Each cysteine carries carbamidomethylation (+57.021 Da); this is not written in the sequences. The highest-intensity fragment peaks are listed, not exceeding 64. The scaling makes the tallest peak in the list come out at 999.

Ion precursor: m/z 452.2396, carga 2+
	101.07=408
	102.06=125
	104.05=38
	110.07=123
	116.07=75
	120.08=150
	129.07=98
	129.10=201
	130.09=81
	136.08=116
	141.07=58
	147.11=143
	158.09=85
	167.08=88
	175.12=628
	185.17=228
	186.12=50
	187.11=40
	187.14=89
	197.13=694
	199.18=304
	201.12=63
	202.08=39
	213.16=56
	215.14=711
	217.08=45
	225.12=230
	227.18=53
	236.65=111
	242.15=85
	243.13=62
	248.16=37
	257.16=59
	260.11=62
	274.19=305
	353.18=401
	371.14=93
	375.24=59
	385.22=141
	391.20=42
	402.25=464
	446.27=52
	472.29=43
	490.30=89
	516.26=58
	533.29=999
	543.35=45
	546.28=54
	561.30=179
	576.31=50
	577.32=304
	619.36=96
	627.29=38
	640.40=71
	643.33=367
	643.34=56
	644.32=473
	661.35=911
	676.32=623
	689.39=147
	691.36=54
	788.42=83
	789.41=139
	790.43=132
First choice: ELQMQVR
Est. probability: 99%
Could also be: nothing close
Modified residues: none | Molecular formula: C37H66N12O12S | Calculated monoisotopic mass: 902.4644 Da | Precursor error: +0.3 ppm | Share of listed intensity explained: 52% | Bonds covered: 5 of 6 | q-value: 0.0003 | Source protein: DUF4201 domain-containing protein (Tb11.02.0210, Q386P9) | Location: 212-218 | Residues whose order the peaks leave open: E1-L2
Ion assignments:
101.07 → Imm-Q
102.06 → a1
104.05 → Imm-M
158.09 → y1-NH3
175.12 → y1
215.14 → a2
225.12 → b2-H2O
242.15 → internal LQ
243.13 → b2
257.16 → y2-NH3
260.11 → internal QM
274.19 → y2
353.18 → b3-H2O
385.22 → y3-NH3
402.25 → y3
516.26 → y4-NH3
533.29 → y4
644.32 → y5-NH3
661.35 → y5

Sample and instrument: Origin (species): Trypanosoma brucei. The sample: material: cells; time: bloodstream form. Proteolytic enzyme: trypsin. The spectra were recorded on Q Exactive. The peak lists were processed by MaxQuant, which moves fragments of known charge to their 1+ m/z.